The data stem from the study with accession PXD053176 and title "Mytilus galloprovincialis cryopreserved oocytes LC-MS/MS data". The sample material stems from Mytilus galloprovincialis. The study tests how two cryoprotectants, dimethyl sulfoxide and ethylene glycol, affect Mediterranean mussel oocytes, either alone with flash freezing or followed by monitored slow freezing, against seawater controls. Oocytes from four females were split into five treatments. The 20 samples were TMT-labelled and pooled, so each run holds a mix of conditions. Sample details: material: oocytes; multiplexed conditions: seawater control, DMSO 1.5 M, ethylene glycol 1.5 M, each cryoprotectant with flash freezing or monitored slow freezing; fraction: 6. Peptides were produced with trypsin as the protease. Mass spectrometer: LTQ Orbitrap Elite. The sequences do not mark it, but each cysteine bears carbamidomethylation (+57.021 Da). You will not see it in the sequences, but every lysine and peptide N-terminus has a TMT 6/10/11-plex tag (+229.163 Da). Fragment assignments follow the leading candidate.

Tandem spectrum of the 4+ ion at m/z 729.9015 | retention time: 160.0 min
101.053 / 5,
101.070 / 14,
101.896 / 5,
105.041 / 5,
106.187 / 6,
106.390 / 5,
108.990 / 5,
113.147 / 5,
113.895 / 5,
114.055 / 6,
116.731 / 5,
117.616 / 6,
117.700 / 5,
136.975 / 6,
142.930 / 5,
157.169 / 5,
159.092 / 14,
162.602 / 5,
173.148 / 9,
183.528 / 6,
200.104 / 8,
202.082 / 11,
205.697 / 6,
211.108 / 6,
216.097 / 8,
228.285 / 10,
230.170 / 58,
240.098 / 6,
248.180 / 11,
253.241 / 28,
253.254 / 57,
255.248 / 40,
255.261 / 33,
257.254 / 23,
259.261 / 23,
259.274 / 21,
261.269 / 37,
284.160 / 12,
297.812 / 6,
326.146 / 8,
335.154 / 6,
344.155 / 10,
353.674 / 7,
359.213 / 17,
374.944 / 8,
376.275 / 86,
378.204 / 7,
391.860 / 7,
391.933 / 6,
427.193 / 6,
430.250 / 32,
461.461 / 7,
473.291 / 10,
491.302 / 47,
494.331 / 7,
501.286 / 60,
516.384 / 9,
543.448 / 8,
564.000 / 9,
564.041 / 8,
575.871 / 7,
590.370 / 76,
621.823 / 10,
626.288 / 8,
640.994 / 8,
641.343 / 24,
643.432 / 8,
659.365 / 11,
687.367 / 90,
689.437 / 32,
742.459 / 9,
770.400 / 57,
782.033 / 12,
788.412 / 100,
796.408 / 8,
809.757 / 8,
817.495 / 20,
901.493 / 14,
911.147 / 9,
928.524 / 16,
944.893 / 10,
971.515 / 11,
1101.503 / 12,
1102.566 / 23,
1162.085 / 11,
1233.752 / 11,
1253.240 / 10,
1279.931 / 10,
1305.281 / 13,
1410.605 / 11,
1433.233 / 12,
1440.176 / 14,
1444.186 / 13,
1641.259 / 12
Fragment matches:
101.070 → imm Q
159.092 → imm W
200.104 → int AQ
202.082 → int SN
216.097 → int NT
230.170 → whole tag
344.155 → int TAGN
359.213 → b1
376.275 → y1
430.250 → b2
473.291 → y2-H2O
491.302 → y2
501.286 → b3
590.370 → y3
687.367 → b4
689.437 → y4
770.400 → b5-H2O
788.412 → b5
817.495 → y5
901.493 → b6
928.524 → y6-NH3
1102.566 → b8
Likeliest peptide: EAAWTISNITAGNTAQIQQVVDK, very strong
Modifications: only the fixed ones
Monoisotopic mass: 2915.5758 Da
Precursor mass error: +0.4 ppm
Order not shown by the fragments: S7-N8, I9-Q18